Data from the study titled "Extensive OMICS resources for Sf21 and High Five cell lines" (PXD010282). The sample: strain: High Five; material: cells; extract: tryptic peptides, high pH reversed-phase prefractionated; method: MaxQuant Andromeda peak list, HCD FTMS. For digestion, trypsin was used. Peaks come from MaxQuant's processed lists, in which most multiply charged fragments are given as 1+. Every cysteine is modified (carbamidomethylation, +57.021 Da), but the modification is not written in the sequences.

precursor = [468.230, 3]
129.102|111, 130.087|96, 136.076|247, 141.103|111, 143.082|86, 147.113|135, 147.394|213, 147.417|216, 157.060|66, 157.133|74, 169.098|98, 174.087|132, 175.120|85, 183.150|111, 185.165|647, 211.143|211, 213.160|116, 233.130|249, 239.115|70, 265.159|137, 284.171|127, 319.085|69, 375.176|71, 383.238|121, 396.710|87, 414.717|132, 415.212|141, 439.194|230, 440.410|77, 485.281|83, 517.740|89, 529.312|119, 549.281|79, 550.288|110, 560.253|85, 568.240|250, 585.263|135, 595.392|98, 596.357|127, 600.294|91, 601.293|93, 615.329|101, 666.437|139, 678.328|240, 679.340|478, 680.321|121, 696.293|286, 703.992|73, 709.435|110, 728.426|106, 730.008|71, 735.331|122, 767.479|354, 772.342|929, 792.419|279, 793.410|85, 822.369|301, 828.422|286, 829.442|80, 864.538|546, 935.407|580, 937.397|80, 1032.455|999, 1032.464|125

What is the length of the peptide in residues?
Length: 13 residues.

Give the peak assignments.
129.102: y1-H2O, 130.087: y1-NH3, 136.076: imm. Y, 147.113: y1, 185.165: a2, 213.160: b2, 415.212: y3, 560.253: y10^2, 600.294: y5, 772.342: y7, 935.407: y8, 1032.455: y9

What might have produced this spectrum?
LVASPYGDGQHMK
Reliability: firm

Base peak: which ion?
You are looking at y9 at m/z 1032.455, which corresponds to the last 9 residues (PYGDGQHMK), charge 1+.